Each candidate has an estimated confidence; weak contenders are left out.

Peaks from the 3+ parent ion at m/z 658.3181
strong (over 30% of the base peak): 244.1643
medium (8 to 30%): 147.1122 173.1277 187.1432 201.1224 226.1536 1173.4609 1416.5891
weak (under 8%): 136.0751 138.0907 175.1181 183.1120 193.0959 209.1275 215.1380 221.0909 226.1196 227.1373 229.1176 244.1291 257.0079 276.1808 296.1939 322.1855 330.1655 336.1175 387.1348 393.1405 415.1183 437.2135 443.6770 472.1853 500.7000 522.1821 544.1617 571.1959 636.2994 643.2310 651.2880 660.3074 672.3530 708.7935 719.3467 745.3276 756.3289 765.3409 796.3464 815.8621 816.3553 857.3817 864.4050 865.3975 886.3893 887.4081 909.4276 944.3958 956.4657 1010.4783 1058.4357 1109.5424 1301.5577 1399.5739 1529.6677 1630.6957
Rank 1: none found
Measured neutral mass: 1971.932 Da

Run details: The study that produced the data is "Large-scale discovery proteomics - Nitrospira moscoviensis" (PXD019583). Origin (species): Nitrospira moscoviensis. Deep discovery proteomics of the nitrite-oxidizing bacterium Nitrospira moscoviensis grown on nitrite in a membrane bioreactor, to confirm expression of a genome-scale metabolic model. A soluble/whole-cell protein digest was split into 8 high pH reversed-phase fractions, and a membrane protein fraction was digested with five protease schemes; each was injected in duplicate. The proteins underwent trypsin digestion. The spectra were recorded on Q Exactive.